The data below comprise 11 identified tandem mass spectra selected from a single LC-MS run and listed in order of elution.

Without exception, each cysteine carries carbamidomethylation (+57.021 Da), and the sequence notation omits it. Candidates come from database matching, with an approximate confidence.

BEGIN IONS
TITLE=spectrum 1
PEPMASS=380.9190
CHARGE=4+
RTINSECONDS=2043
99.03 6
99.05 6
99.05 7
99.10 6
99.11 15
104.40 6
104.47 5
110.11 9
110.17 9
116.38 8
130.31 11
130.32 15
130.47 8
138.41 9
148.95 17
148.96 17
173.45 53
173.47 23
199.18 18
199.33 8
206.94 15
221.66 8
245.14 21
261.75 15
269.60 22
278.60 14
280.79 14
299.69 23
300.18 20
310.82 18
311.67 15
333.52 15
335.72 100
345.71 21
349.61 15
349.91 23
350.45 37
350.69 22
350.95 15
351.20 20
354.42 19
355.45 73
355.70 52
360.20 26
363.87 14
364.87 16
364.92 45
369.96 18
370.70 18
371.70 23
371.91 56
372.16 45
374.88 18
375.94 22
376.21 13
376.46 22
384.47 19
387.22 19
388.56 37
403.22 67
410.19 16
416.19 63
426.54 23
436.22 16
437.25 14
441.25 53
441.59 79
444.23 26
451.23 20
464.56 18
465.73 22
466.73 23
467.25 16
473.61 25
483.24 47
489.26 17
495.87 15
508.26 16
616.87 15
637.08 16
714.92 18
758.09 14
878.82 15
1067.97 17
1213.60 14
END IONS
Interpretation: DHESSCDYRPVR (90%)
Calculated mass: 1519.6474 Da
Bonds covered: 3 of 11
Marked peaks: 269.60 -> b5-H2O++ | 278.60 -> b5++ | 345.71 -> y5++ | 349.61 -> b6-H2O++ | 403.22 -> y6++ | 483.24 -> y7++

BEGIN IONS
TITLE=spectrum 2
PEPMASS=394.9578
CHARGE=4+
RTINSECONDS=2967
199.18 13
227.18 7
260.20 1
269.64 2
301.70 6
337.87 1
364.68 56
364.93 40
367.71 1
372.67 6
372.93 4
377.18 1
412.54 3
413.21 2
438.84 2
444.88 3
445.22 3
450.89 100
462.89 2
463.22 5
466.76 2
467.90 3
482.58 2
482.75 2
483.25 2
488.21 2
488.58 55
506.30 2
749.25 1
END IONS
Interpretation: LLDRDSCDTVRVK (90%)
Calculated mass: 1575.8039 Da
Bonds covered: 5 of 12
Marked peaks: 199.18 -> a2 | 227.18 -> b2 | 301.70 -> y5++ | 412.54 -> y10+++ | 450.89 -> y11+++ | 482.75 -> y8++ | 483.25 -> y8++ M+1 | 488.21 -> b8++ | 488.58 -> y12+++

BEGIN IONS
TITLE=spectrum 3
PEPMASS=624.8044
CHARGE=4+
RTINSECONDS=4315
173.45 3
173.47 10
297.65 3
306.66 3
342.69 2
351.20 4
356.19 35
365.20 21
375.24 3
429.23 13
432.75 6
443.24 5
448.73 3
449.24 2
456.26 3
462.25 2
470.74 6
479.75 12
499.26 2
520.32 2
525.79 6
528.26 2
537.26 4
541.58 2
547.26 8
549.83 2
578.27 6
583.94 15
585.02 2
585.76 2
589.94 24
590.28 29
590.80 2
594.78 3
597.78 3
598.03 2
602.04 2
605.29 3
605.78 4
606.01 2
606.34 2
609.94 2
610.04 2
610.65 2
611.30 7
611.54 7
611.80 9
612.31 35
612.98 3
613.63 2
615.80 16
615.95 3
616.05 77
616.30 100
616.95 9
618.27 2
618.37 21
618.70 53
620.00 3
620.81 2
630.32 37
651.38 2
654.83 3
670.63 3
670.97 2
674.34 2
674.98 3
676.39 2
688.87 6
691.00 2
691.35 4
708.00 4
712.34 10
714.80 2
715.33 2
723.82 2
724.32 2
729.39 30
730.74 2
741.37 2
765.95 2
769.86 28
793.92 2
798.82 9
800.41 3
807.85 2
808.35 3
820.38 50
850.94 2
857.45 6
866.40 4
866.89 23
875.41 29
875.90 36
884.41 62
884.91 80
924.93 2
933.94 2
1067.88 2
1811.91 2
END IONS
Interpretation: RIADSSVQTDDEEGEGRYLVTR (99%)
Calculated mass: 2495.1888 Da
Bonds covered: 11 of 21
Marked peaks: 306.66 -> b6-H2O++ | 356.19 -> b7-H2O++ | 365.20 -> b7++ | 375.24 -> y3 | 429.23 -> b8++ | 432.75 -> y7++ | 456.26 -> b4 | 470.74 -> b9-H2O++ | 479.75 -> b9++ | 525.79 -> y9++ | 528.26 -> b10-H2O++ | 537.26 -> b10++ | 547.26 -> y14+++ | 589.94 -> y15+++ | 590.28 -> y15+++ M+1 | 594.78 -> b11++ | 612.31 -> b6-H2O | 615.95 -> b17+++ | 630.32 -> b6 | 651.38 -> y5 | 654.83 -> y11++ | 708.00 -> b19+++ | 712.34 -> y12++ | 723.82 -> b13++ | 724.32 -> b13++ M+1 | 729.39 -> b7 | 769.86 -> y13++ | 807.85 -> b15-H2O++ | 808.35 -> b15-NH3++ | 820.38 -> y14++ | 857.45 -> b8 | 875.41 -> y15-H2O++ | 875.90 -> y15-NH3++ | 884.41 -> y15++ | 884.91 -> y15++ M+1 | 933.94 -> y16++

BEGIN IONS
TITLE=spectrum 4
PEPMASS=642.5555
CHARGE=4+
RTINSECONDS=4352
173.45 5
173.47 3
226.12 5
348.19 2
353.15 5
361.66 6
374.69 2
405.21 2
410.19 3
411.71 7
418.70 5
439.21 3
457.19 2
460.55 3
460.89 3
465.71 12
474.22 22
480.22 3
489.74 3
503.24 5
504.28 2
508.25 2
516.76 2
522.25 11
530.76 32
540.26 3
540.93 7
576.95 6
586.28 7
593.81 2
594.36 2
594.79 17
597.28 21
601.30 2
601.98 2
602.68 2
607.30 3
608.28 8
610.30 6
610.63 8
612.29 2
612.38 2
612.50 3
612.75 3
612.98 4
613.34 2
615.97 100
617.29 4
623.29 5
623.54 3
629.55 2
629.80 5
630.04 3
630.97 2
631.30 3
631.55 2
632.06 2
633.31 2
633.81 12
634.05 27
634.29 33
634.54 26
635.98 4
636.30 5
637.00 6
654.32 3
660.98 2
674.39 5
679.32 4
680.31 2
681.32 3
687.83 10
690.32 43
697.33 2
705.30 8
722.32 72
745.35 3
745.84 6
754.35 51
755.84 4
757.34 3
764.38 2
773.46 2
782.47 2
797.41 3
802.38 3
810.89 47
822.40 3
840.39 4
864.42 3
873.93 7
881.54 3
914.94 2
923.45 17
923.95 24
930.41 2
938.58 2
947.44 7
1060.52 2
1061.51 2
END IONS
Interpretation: NHLDQNPQLQWNTTEPSRTCK (98%)
Calculated mass: 2566.1983 Da
Bonds covered: 12 of 20
Marked peaks: 226.12 -> internal-PQ | 353.15 -> b6-NH3++ | 361.66 -> b6++ | 374.69 -> y6++ | 410.19 -> b7++ | 439.21 -> y7++ | 460.55 -> y11+++ | 460.89 -> y11+++ M+1 | 465.71 -> b8-NH3++ | 474.22 -> b8++ | 480.22 -> b4 | 489.74 -> y8++ | 503.24 -> y12+++ | 522.25 -> b9-NH3++ | 530.76 -> b9++ | 540.26 -> y9++ | 540.93 -> y13+++ | 586.28 -> b10-NH3++ | 594.79 -> b10++ | 597.28 -> y10++ | 608.28 -> b5 | 615.97 -> y15+++ | 633.31 -> y5-H2O | 634.29 -> y5-NH3 | 679.32 -> b11-NH3++ | 681.32 -> y11-H2O++ | 687.83 -> b11++ | 690.32 -> y11++ | 705.30 -> b6-NH3 | 722.32 -> b6 | 745.35 -> y12-H2O++ | 745.84 -> y12-NH3++ | 754.35 -> y12++ | 802.38 -> y13-NH3++ | 810.89 -> y13++ | 914.94 -> y15-NH3++ | 923.45 -> y15++ | 923.95 -> y15++ M+1 | 930.41 -> b8-NH3 | 947.44 -> b8 | 1060.52 -> b9 | 1061.51 -> y9-H2O

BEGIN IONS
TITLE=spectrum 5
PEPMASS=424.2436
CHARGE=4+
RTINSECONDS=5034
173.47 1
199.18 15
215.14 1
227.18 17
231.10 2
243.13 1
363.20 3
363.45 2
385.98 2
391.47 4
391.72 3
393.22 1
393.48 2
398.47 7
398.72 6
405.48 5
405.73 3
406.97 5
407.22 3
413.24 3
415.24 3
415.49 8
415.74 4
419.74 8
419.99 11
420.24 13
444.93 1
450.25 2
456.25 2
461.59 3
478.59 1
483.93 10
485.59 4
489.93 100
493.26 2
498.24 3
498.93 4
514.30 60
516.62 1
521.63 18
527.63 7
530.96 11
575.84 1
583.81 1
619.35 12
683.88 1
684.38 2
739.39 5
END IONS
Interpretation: LLTESNERLQLHLK (90%)
Calculated mass: 1692.9523 Da
Bonds covered: 6 of 13
Marked peaks: 199.18 -> a2 | 215.14 -> internal-LT | 227.18 -> b2 | 231.10 -> internal-TE | 413.24 -> y10+++ | 419.74 -> precursor-H2O++++ | 419.99 -> precursor-H2O++++ M+1 | 420.24 -> precursor-H2O++++ M+2 | 456.25 -> y11+++ | 489.93 -> y12+++ | 516.62 -> b13+++ | 527.63 -> y13+++ | 575.84 -> y9++ | 583.81 -> b10-H2O++ | 619.35 -> y10++ | 683.88 -> y11++ | 684.38 -> y11++ M+1

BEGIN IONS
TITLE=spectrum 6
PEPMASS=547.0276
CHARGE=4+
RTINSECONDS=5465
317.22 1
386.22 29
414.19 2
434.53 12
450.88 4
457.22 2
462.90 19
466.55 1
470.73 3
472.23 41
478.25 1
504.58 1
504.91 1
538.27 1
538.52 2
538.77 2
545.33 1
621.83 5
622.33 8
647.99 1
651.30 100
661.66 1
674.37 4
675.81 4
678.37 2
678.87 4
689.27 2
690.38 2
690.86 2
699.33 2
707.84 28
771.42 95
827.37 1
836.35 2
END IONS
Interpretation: LMEREERENNLPEDILGK (90%)
Calculated mass: 2184.0845 Da
Bonds covered: 5 of 17
Marked peaks: 317.22 -> y3 | 386.22 -> y7++ | 434.53 -> b10+++ | 472.23 -> b11+++ | 504.58 -> b12+++ | 545.33 -> y5 | 651.30 -> b10++ | 674.37 -> y6 | 690.86 -> y12-NH3++ | 699.33 -> b11-NH3++ | 707.84 -> b11++ | 771.42 -> y7

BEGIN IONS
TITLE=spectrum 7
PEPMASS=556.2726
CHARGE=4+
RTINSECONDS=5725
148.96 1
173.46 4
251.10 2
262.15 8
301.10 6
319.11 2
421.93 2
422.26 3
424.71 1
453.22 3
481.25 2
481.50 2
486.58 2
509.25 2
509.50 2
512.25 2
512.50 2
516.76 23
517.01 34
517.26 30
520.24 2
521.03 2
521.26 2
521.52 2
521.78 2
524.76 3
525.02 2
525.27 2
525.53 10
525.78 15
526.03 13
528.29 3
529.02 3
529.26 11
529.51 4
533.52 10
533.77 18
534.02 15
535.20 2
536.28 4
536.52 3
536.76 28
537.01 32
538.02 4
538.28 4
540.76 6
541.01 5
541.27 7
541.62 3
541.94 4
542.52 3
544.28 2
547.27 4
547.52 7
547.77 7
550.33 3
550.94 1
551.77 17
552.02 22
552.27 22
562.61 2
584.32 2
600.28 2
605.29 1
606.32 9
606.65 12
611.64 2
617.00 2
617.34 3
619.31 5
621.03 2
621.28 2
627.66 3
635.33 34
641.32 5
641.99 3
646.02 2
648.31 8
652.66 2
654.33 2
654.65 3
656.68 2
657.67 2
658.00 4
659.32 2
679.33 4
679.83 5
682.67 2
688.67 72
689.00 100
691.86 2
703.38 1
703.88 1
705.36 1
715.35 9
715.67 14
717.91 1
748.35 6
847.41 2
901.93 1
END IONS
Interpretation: GTCSFPVRYLGHVEVEESR (99%)
Calculated mass: 2221.0586 Da
Bonds covered: 9 of 18
Marked peaks: 262.15 -> y2 | 301.10 -> b3-H2O | 319.11 -> b3 | 453.22 -> b8++ | 516.76 -> y17++++ | 517.01 -> y17++++ M+1 | 517.26 -> y17++++ M+2 | 520.24 -> y4 | 535.20 -> b5-H2O | 551.77 -> precursor-H2O++++ | 552.02 -> precursor-NH3++++ | 552.27 -> precursor-NH3++++ M+1 | 606.32 -> y15+++ | 606.65 -> y15+++ M+1 | 619.31 -> y5 | 635.33 -> y16+++ | 659.32 -> y11++ | 679.33 -> b12-H2O++ | 679.83 -> b12-H2O++ M+1 | 688.67 -> y17+++ | 689.00 -> y17+++ M+1 | 748.35 -> y6 | 847.41 -> y7

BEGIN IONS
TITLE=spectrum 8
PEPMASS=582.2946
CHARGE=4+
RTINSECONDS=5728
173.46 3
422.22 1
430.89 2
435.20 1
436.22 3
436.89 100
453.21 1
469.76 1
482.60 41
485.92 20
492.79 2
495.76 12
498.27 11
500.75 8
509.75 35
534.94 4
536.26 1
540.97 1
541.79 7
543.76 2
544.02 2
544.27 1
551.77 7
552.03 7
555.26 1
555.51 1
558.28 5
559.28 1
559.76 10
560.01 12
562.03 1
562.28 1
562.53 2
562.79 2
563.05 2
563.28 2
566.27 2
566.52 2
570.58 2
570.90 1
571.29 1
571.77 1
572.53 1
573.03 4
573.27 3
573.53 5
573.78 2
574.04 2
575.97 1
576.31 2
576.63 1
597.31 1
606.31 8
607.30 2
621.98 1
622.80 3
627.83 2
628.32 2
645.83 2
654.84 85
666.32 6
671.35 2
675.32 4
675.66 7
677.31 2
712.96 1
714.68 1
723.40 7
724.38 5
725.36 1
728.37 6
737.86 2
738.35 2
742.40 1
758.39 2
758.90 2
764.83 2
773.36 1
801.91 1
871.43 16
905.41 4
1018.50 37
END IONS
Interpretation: ALSHDSIFFPESGQDPARPVR (90%)
Calculated mass: 2325.1502 Da
Bonds covered: 8 of 20
Marked peaks: 436.22 -> b8++ | 436.89 -> y12+++ | 453.21 -> internal-LSHD | 469.76 -> y8++ | 485.92 -> y13+++ | 498.27 -> y9++ | 500.75 -> b9-H2O++ | 509.75 -> b9++ | 534.94 -> y14+++ | 536.26 -> y19++++ | 541.79 -> y10++ | 558.28 -> b10++ | 606.31 -> y11++ | 622.80 -> b11++ | 645.83 -> y12-H2O++ | 654.84 -> y12++ | 666.32 -> b12++ | 714.68 -> y19+++ | 728.37 -> y13++ | 801.91 -> y14++ | 871.43 -> b8 | 1018.50 -> b9

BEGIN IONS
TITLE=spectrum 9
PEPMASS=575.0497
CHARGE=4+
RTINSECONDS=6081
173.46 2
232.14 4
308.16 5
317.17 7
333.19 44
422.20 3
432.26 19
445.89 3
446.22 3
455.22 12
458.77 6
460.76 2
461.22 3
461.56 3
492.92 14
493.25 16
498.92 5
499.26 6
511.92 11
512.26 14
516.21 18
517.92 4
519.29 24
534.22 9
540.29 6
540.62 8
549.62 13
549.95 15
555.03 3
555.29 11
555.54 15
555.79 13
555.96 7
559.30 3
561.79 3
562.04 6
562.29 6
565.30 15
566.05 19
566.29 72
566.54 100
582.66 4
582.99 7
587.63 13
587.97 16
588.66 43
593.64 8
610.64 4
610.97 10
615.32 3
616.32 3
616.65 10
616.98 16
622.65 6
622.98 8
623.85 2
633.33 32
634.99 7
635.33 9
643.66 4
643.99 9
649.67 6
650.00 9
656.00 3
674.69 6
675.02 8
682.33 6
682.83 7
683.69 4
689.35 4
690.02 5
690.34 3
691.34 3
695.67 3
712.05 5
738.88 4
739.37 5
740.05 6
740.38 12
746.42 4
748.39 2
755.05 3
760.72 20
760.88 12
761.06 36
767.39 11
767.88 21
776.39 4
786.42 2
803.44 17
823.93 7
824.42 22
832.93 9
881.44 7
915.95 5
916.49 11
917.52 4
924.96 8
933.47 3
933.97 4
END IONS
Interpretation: QFEEPRPGFHGVLGINSVTGR (99%)
Calculated mass: 2296.1713 Da
Bonds covered: 10 of 20
Marked peaks: 232.14 -> y2 | 308.16 -> y6-H2O++ | 317.17 -> y6++ | 333.19 -> y3 | 432.26 -> y4 | 458.77 -> y9++ | 498.92 -> b13+++ | 499.26 -> b13+++ M+1 | 516.21 -> b4-H2O | 517.92 -> b14+++ | 519.29 -> y5 | 534.22 -> b4 | 588.66 -> y17+++ | 593.64 -> b16+++ | 615.32 -> y6-H2O | 622.65 -> b17+++ | 622.98 -> b17+++ M+1 | 633.33 -> y6 | 674.69 -> y19+++ | 675.02 -> y19+++ M+1 | 682.33 -> b12-H2O++ | 682.83 -> b12-H2O++ M+1 | 689.35 -> b19+++ | 691.34 -> b12++ | 738.88 -> b13-H2O++ | 739.37 -> b13-NH3++ | 746.42 -> y7 | 767.39 -> b14-H2O++ | 767.88 -> b14-NH3++ | 776.39 -> b14++ | 786.42 -> y8-NH3 | 803.44 -> y8 | 823.93 -> b15-H2O++ | 824.42 -> b15-NH3++ | 832.93 -> b15++ | 881.44 -> b16-NH3++ | 924.96 -> b17-NH3++ | 933.47 -> b17++ | 933.97 -> b17++ M+1

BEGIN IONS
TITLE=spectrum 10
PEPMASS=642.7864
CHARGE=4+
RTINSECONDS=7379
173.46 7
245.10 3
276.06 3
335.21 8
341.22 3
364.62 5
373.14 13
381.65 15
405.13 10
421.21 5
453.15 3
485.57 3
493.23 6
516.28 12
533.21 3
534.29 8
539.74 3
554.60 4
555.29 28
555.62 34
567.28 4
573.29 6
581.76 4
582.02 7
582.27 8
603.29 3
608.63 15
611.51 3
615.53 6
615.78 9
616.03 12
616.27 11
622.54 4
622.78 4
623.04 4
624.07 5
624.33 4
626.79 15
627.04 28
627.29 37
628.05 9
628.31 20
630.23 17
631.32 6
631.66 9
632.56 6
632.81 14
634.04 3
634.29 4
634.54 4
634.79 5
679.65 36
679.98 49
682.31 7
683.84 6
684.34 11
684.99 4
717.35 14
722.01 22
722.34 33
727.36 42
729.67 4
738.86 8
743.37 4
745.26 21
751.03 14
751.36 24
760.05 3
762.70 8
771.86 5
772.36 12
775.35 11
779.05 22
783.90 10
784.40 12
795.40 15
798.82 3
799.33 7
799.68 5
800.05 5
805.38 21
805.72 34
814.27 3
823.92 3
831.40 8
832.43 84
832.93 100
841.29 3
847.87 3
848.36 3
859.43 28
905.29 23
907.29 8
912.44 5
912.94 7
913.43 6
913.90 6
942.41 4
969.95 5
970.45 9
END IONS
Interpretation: M(ox)PCPQDCPISLHELMIHCWK (99%)
Calculated mass: 2567.1252 Da
Bonds covered: 11 of 19
Marked peaks: 245.10 -> b2 | 405.13 -> b3 | 555.29 -> y13+++ | 555.62 -> y13+++ M+1 | 581.76 -> y18++++ | 582.02 -> y18++++ M+1 | 582.27 -> y18++++ M+2 | 608.63 -> y14+++ | 626.79 -> precursor-CH4SO++++ | 627.04 -> precursor-CH4SO++++ M+1 | 627.29 -> y9++ | 630.23 -> b5 | 683.84 -> y10++ | 722.01 -> y17+++ | 722.34 -> y17+++ M+1 | 727.36 -> y11++ | 743.37 -> y5 | 745.26 -> b6 | 775.35 -> y18+++ | 783.90 -> y12++ | 784.40 -> y12++ M+1 | 823.92 -> y13-NH3++ | 832.43 -> y13++ | 832.93 -> y13++ M+1 | 847.87 -> b14++ | 848.36 -> b14++ M+1 | 905.29 -> b7 | 912.44 -> y14++ | 912.94 -> y14++ M+1 | 969.95 -> y15++ | 970.45 -> y15++ M+1

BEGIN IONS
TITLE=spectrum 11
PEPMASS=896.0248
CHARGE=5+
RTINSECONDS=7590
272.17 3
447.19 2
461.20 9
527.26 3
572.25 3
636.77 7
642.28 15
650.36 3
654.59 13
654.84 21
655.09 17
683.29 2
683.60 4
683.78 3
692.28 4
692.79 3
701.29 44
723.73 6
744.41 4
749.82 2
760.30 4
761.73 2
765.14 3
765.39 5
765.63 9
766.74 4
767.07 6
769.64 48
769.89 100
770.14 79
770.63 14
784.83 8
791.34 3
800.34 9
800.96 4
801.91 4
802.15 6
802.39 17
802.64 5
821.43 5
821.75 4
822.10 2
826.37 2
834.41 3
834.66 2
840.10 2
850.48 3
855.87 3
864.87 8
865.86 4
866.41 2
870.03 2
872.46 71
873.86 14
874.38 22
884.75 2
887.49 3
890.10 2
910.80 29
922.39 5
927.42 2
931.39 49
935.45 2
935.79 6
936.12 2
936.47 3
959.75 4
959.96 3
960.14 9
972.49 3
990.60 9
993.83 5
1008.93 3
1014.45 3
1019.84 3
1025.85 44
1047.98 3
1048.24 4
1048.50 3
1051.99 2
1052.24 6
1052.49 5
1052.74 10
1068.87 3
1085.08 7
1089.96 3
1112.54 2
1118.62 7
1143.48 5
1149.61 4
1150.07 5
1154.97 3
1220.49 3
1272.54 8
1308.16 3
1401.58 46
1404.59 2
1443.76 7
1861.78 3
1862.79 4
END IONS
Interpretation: DPSRGEPSTSEEEPTFDPGYEPDWAVISTVRPQPHLAEPR (90%)
Calculated mass: 4475.0942 Da
Bonds covered: 19 of 39
Marked peaks: 272.17 -> y2 | 447.19 -> internal-PGYE | 461.20 -> internal-PTFD | 527.26 -> internal-PSRGE | 572.25 -> b11++ | 636.77 -> b12++ | 642.28 -> b6 | 650.36 -> y11++ | 692.28 -> b13-H2O++ | 692.79 -> b13-NH3++ | 701.29 -> b13++ | 723.73 -> y19+++ | 744.41 -> y13++ | 749.82 -> b14++ | 766.74 -> y20+++ | 767.07 -> y20+++ M+1 | 791.34 -> b15-H2O++ | 800.34 -> b15++ | 800.96 -> y14++ | 826.37 -> b8 | 840.10 -> y22+++ | 850.48 -> y15++ | 864.87 -> b16-H2O++ | 872.46 -> y23+++ | 873.86 -> b16++ | 910.80 -> y24+++ | 922.39 -> b17-H2O++ | 927.42 -> b9 | 931.39 -> b17++ | 1014.45 -> b10 | 1025.85 -> y27+++ | 1068.87 -> y28+++ | 1085.08 -> y19++ | 1089.96 -> b20++ | 1143.48 -> b11 | 1149.61 -> y20++ | 1272.54 -> b12 | 1308.16 -> y23++ | 1401.58 -> b13 | 1861.78 -> b17 | 1862.79 -> b17 M+1

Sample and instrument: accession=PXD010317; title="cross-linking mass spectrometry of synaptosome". In terms of species, the sample is from Mus musculus. Cross-linking mass spectrometry with the MS-cleavable cross-linker DSSO was used to map protein-protein interactions and complex architecture in synaptosome and microsome fractions from mouse hippocampus and cerebellum. Each preparation was fractionated by strong cation exchange and the later, higher-charged fractions were analysed by LC-MS. Sample details: run type: fraction series; strain: C57BL/6; material: hippocampus; extract: synaptosome fraction; treatment: DSSO cross-linking; fraction: SCX fraction 19. Enzyme: trypsin. Instrument used: LTQ Orbitrap Elite. Fragmentation used: CID.